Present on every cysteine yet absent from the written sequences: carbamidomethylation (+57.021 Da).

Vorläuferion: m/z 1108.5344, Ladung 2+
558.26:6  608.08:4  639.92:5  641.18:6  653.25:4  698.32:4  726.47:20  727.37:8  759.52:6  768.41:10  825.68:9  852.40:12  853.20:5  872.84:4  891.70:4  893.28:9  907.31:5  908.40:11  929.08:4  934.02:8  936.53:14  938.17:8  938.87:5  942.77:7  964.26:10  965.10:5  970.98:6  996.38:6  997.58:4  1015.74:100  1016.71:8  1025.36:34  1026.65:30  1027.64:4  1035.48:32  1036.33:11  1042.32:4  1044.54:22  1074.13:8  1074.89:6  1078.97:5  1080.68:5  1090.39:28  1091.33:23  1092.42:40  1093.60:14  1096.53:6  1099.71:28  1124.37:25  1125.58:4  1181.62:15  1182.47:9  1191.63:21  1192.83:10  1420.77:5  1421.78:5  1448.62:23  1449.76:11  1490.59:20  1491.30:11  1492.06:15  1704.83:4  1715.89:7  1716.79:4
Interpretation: GETGPAGRP[Oxidation]GEVGPP[Oxidation]GPP[Oxidation]GPAGEK
Certainty: tentative
Could also be: GETGPAGRP[Oxidation]GEVGPP[Oxidation]GP[Oxidation]PGPAGEK [doubtful]; GETGPAGRP[Oxidation]GEVGP[Oxidation]PGPP[Oxidation]GPAGEK [doubtful]
Localization is not certain.
From protein: Collagen alpha-1(I) chain (COL1A1, P02452); Position in protein: 911-934; Measured neutral mass: 2215.054 Da
Assigned peaks for the first candidate:
558.26  y6
768.41  y8
1035.48  y11
1092.42  y12
1191.63  y13
1490.59  y16
852.40  y18^2+
936.53  y20^2+
1015.74  y22^2+
726.47  b8
1025.36  b11
1124.37  b12
1181.62  b13
1448.62  b16
1715.89  b19
653.25  y7-H2O
698.32  a8
1096.53  a12
1099.71  parent-H2O^2+
727.37  b8 M+1
1036.33  y11 M+1
1093.60  y12 M+1
1182.47  b13 M+1
1192.83  y13 M+1
1449.76  b16 M+1
1716.79  b19 M+1

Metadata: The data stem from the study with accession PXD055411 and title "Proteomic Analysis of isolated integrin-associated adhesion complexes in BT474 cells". The sample was taken from Homo sapiens. Sample conditions: strain: BT474; material: isolated integrin-associated adhesion complexes. For these measurements the instrument was LTQ FT. Fragment tolerance: 0.5 m/z.